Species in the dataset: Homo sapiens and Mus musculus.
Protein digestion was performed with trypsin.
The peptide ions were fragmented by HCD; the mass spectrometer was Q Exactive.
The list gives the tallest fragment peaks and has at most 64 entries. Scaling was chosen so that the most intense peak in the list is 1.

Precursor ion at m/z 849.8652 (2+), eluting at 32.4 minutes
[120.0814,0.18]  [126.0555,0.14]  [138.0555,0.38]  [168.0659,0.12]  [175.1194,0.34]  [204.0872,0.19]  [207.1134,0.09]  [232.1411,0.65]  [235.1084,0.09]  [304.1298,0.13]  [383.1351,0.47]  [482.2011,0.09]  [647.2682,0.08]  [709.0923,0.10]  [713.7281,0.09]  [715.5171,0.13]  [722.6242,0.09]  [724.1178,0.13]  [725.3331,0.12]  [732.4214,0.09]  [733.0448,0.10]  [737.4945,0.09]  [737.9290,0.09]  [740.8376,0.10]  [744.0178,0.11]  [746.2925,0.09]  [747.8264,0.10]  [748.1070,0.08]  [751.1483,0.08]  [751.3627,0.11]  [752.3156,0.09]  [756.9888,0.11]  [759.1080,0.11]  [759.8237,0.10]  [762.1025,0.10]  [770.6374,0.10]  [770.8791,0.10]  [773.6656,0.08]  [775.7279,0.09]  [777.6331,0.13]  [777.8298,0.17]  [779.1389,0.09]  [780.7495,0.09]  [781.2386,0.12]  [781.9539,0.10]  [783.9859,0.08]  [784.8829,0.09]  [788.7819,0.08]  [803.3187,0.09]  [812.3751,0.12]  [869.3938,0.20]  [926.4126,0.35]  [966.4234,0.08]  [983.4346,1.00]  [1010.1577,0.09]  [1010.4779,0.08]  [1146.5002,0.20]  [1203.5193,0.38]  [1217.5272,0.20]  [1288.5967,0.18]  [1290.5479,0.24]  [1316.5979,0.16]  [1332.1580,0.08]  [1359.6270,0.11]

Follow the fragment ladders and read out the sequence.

Since the precursor at m/z 849.8652 has charge 2+, its neutral mass is 1697.716 Da.

y ions read from the C-terminal end; the starting point is water plus a proton (19.018):
y1 175.1194: +156.1016 = R
y2 232.1411: +57.0217 = G
y3 383.1351: +150.9940 = C(+47.98)
y4 482.2011: +99.0660 = V
y6 725.3331: +243.1320 = a gap, perhaps D + K, or R + S
y7 812.3751: +87.0420 = S
y8 869.3938: +57.0187 = G
y9 926.4126: +57.0188 = G
y10 983.4346: +57.0220 = G
y11 1146.5002: +163.0656 = Y
y12 1203.5193: +57.0191 = G
y13 1290.5479: +87.0286 = S
The whole peptide (MH+) lies 408.18 above the last y ion, matching an unresolved gap

b ions in order from the N-terminus, measured from a proton (1.007):
b2 235.1084: +234.1011 = a gap, perhaps A + Y, or F + S, or H + P
b? 1217.5272: +982.4188 = an unresolved gap
b? 1316.5979: +99.0707 = V
Delta mass, final b ion to full peptide (MH+ minus water): 364.11 = an unresolved gap

Across the two ladders, b 235.1084 to the complement of y 1290.5479: 174.07 = a mass that would fit S + S

Reading, N- to C-terminus: (234.1011 Da)(174.07 Da)SGYGGGS(243.1320 Da)VC[Trioxidation]GR (unresolved stretches are given as masses).

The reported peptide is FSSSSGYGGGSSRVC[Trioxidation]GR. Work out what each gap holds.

234.1011: FS, 234.100 by calculation
174.07: SS, 174.064 by calculation
243.1320: SR, 243.133 by calculation
Whole peptide: calculated 1697.706 Da, measured 1697.716.

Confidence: probable, 90%
Peaks accounted for:
| m/z | ion |
|---|---|
| 120.0814 | imm(F) |
| 175.1194 | y1 |
| 207.1134 | a2 |
| 232.1411 | y2 |
| 235.1084 | b2 |
| 304.1298 | b3-H2O |
| 383.1351 | y3 |
| 482.2011 | y4 |
| 725.3331 | y6 |
| 812.3751 | y7 |
| 869.3938 | y8 |
| 926.4126 | y9 |
| 983.4346 | y10 |
| 1146.5002 | y11 |
| 1203.5193 | y12 |
| 1217.5272 | b13 |
| 1288.5967 | a14 |
| 1290.5479 | y13 |
| 1316.5979 | b14 |